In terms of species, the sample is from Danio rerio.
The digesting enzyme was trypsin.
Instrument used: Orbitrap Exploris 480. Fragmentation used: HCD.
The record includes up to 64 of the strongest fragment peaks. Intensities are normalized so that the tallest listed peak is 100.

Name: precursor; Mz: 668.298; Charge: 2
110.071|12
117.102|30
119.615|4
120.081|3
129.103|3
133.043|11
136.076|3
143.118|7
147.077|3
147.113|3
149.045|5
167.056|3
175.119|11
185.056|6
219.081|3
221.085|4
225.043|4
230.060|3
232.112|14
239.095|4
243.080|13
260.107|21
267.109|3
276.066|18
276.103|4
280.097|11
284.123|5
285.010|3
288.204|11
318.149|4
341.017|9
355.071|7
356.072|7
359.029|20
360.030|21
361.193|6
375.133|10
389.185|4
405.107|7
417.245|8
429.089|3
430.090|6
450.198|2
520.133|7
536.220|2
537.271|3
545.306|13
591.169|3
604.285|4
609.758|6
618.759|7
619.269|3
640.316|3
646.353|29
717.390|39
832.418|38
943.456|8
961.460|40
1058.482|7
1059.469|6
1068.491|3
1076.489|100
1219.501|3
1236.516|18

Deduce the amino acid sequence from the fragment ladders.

Precursor m/z 668.298, charge 2+, neutral mass 1334.581 Da.

With water plus a proton (19.018) as the starting point, the y ladder from the C-terminus reads:
y1 175.119: +156.101 = R
y2 288.204: +113.085 = L/I
y3 417.245: +129.041 = E
y4 545.306: +128.061 = Q
y5 646.353: +101.047 = T
y6 717.390: +71.037 = A
y7 832.418: +115.028 = D
y8 961.460: +129.042 = E
y9 1076.489: +115.029 = D
y10 1236.516: +160.027 = C(+57.02)
Remaining mass between the last y ion and MH+: 99.07 = V

The b ladder begins at 1.007 (a proton) and is read from the N-terminus:
b2 260.107: +259.100 = a gap, perhaps C(+57.02) + V, or M + Q
b3 375.133: +115.026 = D

The matched sequence, VC(+57.02)DEDATQELR, has a theoretical mass of 1334.577 Da. The mass differences alone cannot distinguish L from I.

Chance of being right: 99%
Fragment assignments: imm C(cam) at 133.043, y1 at 175.119, a2 at 232.112, b2 at 260.107, int C(+57.02)D at 276.066, y2 at 288.204, b3 at 375.133, int C(+57.02)DE at 405.107, y3 at 417.245, int C(+57.02)DED at 520.133, y4 at 545.306, y10-H2O^2 at 609.758, y10^2 at 618.759, y5 at 646.353, y6 at 717.390, y7 at 832.418, y8-H2O at 943.456, y8 at 961.460, y9-H2O at 1058.482, y9-NH3 at 1059.469, y9 at 1076.489, y10-NH3 at 1219.501, y10 at 1236.516